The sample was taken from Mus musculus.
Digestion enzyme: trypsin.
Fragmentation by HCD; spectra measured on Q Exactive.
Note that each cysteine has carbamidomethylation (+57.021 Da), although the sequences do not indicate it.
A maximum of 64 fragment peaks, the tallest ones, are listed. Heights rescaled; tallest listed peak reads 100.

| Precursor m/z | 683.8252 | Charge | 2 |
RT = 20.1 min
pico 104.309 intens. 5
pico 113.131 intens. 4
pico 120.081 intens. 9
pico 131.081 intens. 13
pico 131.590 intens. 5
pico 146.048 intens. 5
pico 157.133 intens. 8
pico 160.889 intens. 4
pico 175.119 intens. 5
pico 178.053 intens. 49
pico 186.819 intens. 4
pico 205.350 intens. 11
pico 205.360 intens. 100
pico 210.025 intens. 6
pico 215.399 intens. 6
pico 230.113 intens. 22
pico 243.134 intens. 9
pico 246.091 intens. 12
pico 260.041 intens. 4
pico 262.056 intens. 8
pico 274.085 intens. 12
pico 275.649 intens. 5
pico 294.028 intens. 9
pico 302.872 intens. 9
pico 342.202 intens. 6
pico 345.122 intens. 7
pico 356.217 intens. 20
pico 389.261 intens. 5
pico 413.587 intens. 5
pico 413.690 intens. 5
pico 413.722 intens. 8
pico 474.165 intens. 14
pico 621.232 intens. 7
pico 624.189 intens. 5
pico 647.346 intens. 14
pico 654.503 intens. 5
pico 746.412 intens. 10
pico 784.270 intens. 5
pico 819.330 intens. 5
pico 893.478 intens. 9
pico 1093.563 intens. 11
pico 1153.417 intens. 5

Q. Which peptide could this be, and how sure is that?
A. (+26.02)-SCAEFVSGSQLR
Probability: 90%

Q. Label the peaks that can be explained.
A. {"175.119": "y1", "647.346": "y6", "746.412": "y7", "893.478": "y8", "1093.563": "y10", "274.085": "b2", "345.122": "b3", "474.165": "b4", "621.232": "b5", "246.091": "a2", "120.081": "immonium F"}

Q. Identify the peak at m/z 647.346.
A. Ion: y6. m/z: 647.346. Corresponds to the last 6 residues (SGSQLR), charge 1+.

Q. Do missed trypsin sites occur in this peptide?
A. Count: 0.